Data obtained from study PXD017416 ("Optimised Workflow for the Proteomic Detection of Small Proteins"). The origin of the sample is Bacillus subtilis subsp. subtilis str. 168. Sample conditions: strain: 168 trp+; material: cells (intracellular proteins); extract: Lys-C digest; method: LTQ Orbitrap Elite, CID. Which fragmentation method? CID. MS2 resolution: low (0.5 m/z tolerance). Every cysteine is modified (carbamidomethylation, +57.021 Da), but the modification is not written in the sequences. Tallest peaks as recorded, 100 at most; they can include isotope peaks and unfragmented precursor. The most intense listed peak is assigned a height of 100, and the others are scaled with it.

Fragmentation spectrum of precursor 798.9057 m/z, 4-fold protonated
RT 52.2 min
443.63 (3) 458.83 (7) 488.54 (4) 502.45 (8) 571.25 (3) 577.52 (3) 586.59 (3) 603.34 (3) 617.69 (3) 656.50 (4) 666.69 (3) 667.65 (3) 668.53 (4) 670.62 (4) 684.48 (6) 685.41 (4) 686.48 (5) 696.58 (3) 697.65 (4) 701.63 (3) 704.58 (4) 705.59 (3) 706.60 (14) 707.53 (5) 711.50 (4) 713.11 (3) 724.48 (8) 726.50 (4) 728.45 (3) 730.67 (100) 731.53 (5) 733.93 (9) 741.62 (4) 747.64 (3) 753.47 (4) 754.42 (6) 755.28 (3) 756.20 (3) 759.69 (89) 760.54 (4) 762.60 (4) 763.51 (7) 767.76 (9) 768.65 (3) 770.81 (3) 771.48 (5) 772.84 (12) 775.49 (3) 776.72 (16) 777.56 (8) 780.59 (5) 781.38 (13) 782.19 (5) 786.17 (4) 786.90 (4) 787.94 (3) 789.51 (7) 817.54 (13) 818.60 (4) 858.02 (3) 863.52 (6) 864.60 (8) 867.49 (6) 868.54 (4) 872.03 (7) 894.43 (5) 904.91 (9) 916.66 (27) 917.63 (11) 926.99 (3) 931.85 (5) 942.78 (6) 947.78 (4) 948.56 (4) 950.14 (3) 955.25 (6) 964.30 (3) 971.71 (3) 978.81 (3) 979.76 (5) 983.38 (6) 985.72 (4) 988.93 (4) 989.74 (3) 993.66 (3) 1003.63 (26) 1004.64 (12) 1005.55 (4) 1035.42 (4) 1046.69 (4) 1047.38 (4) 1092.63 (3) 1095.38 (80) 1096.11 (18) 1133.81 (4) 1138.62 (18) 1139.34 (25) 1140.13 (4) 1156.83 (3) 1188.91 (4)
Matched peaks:
m/z 863.52: y8+
m/z 781.38: y14++
m/z 1095.38: y20++
m/z 730.67: y20+++
m/z 1138.62: y21++
m/z 759.69: y21+++
m/z 603.34: b4+
m/z 704.58: b5+
m/z 817.54: b6+
m/z 916.66: b7+
m/z 1003.63: b8+
m/z 502.45: b8++
m/z 818.60: b6+ 13C
m/z 917.63: b7+ 13C
m/z 1004.64: b8+ 13C
Interpretation: FRWITLVSPDDQDGTELLLEPNEHPAAK as its M+1 isotope, probability 35%